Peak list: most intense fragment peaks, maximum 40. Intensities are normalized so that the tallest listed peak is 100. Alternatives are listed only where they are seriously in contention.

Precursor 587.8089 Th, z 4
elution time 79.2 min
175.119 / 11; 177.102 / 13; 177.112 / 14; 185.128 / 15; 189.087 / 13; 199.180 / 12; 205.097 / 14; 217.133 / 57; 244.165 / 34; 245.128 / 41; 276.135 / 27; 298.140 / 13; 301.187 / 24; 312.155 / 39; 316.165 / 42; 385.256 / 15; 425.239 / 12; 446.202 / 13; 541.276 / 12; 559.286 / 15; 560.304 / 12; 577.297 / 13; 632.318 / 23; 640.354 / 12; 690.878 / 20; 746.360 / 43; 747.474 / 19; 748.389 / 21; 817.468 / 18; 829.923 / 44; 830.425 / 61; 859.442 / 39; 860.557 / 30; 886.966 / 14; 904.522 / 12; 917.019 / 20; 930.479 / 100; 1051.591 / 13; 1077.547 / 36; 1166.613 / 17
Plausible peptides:
1. STGFALIYDTLDFAKK[Carbamidomethyl]FEPK 0.35
2. STGFALIYDTLDFAK[Carbamidomethyl]KFEPK 0.35
The peaks do not settle the modification site.
Measured neutral mass: 2347.206 Da
Ion assignments for the leading candidate:
y2: 244.165
y7: 904.522
y8: 1051.591
y9: 1166.613
y10^2+: 640.354
y11^2+: 690.878
y12^2+: 748.389
y13^2+: 829.923
b2: 189.087
b6: 577.297
b5-H2O: 446.202
b6-H2O: 559.286
internal GFA: 276.135
internal AKK[Carbamidomethyl]: 385.256
y13^2+ M+1: 830.425

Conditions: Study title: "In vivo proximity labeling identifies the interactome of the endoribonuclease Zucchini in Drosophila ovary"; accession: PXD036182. The sample comes from Drosophila melanogaster. TurboID proximity labeling in Drosophila ovaries was used to map the proximal proteome of the piRNA biogenesis endoribonuclease Zucchini (Zuc). Biotinylated peptides from ovaries expressing Zuc-TurboID were compared with a control TurboID construct, here a nuclear export signal (NES) TurboID. Sample conditions: material: ovary; genotype: transgenic Zucchini-TurboID; treatment: bait: Zucchini-TurboID; extract: streptavidin-enriched biotinylated peptides. Proteolytic enzyme: trypsin. MS2 spectra: HCD, acquired on Orbitrap Eclipse.